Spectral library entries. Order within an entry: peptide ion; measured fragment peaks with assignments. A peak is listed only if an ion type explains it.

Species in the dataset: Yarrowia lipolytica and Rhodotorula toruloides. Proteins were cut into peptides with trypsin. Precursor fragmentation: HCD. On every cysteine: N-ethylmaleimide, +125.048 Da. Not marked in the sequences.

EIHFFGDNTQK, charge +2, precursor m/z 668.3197
110.070 ... 24 "immonium H"
129.101 ... 9 "y1-H2O"
130.086 ... 3 "y1-NH3"
147.112 ... 9 "y1"
215.138 ... 11 "a2"
251.149 ... 2 "int(IH)"
257.139 ... 8 "int(HF-CO)"
275.171 ... 5 "y2"
285.134 ... 18 "int(HF)"
362.182 ... 26 "b3-H2O"
376.217 ... 6 "y3"
380.192 ... 55 "b3"
432.204 ... 4 "int(HFF)"
472.254 ... 3 "y4-H2O"
490.261 ... 22 "y4"
499.265 ... 4 "a4"
509.250 ... 14 "b4-H2O"
522.234 ... 4 "b9-H2O 2+"
527.260 ... 19 "b4"
538.252 ... 8 "y9-H2O 2+"
538.742 ... 3 "y9-NH3 2+"
547.256 ... 100 "y9 2+"
603.798 ... 8 "y10 2+"
605.287 ... 11 "y5"
656.318 ... 5 "b5-H2O"
659.315 ... 80 "precursor-H2O 2+"
659.806 ... 3 "precursor-NH3 2+"
662.310 ... 36 "y6"
674.332 ... 9 "b5"
731.351 ... 4 "b6"
791.368 ... 4 "y7-H2O"
809.378 ... 65 "y7"
828.365 ... 5 "b7-H2O"
846.378 ... 6 "b7"
938.440 ... 3 "y8-H2O"
939.417 ... 5 "y8-NH3"
942.406 ... 4 "b8-H2O"
956.446 ... 66 "y8"
960.414 ... 6 "b8"
1043.455 ... 2 "b9-H2O"
1061.462 ... 4 "b9"
1093.504 ... 14 "y9"
1189.534 ... 7 "b10"
Chance of being right: 0.99

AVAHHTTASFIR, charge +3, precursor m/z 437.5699
110.070 ... 28 "immonium H"
120.080 ... 4 "immonium F"
143.117 ... 100 "a2"
158.092 ... 3 "y1-NH3"
171.112 ... 23 "b2"
173.092 ... 3 "int(TA)"
175.118 ... 18 "y1"
181.108 ... 8 "int(AH-CO)"
209.102 ... 46 "int(AH)"
239.113 ... 6 "int(HT)"
271.177 ... 4 "y2-NH3"
275.124 ... 7 "int(HH)"
288.202 ... 7 "y2"
308.171 ... 4 "int(VAH)"
309.162 ... 4 "b6 2+"
346.162 ... 14 "int(AHH)"
350.679 ... 9 "b7-H2O 2+"
359.685 ... 3 "b7 2+"
386.201 ... 4 "b8-H2O 2+"
413.891 ... 8 "y11 3+"
431.566 ... 6 "precursor-H2O 3+"
435.270 ... 11 "y3"
445.228 ... 3 "int(VAHH)"
447.206 ... 4 "int(AHHT)"
457.745 ... 43 "y8-H2O 2+"
466.750 ... 40 "y8 2+"
488.268 ... 5 "a5"
512.253 ... 10 "b10 2+"
512.758 ... 11 "b10 2+ isotope"
516.269 ... 5 "b5"
522.302 ... 38 "y4"
526.274 ... 19 "y9-H2O 2+"
535.279 ... 29 "y9 2+"
561.794 ... 21 "y10-H2O 2+"
570.798 ... 49 "y10 2+"
576.309 ... 2 "y5-NH3"
593.340 ... 42 "y5"
611.327 ... 6 "y11-H2O 2+"
620.332 ... 16 "y11 2+"
676.375 ... 3 "y6-H2O"
694.387 ... 33 "y6"
777.423 ... 6 "y7-H2O"
795.435 ... 58 "y7"
914.482 ... 15 "y8-H2O"
932.493 ... 68 "y8"
Chance of being right: 0.99